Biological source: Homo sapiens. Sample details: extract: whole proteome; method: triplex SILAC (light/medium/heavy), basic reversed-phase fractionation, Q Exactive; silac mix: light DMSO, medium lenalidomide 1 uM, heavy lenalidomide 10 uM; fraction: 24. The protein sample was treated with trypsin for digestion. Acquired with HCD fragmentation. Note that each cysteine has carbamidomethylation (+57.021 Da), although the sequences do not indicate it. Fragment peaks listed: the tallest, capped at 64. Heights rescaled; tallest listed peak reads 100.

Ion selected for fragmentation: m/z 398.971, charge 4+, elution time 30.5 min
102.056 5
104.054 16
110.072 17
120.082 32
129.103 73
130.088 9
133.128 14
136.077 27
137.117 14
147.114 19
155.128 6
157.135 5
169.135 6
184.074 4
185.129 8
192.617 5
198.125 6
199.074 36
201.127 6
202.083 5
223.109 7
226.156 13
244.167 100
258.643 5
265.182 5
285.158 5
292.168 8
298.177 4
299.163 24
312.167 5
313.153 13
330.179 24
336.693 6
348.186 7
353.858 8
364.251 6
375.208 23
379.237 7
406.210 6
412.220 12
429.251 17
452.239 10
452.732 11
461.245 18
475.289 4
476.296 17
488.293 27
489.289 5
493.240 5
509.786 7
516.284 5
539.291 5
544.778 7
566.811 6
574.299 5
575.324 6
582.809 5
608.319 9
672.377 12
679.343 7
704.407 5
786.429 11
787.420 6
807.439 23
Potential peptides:
1. KSNVSYKNPSLMPK [99%]
Molecular formula: C70H117N19O21S
Calculated monoisotopic mass: 1591.8392 Da
Matched intensity: 66%
Cleavages seen: 11 of 13
Protein's organism: Homo sapiens
Order not shown by the fragments: K1-N3
Fragment annotation: 244.167 is y2+ | 129.103 is y1-H2O+ | 136.077 is immonium Y | 488.293 is y4+ | 330.179 is b3+ | 375.208 is y3+ | 807.439 is b7+ | 147.114 is y1+ | 461.245 is b8++ | 429.251 is b4+ | 104.054 is immonium M | 226.156 is y2-H2O+ | 313.153 is b3-NH3+ | 672.377 is y6+ | 412.220 is b4-NH3+ | 452.732 is b8-NH3++ | 786.429 is y7+ | 452.239 is b8-H2O++ | 130.088 is y1-NH3+ | 292.168 is internal-YK | 544.778 is b10-NH3++ | 679.343 is b6+ | 336.693 is y6++ | 198.125 is b2-H2O+ | 575.324 is y5+ | 406.210 is internal-YKN | 516.284 is b5+ | 582.809 is y10++ | 493.240 is internal-SYKN | 312.167 is b3-H2O+ | 258.643 is b5++ | 539.291 is y9++ | 574.299 is y10-NH3++ | 202.083 is internal-SN | 298.177 is internal-PSL | 184.074 is internal-SN-H2O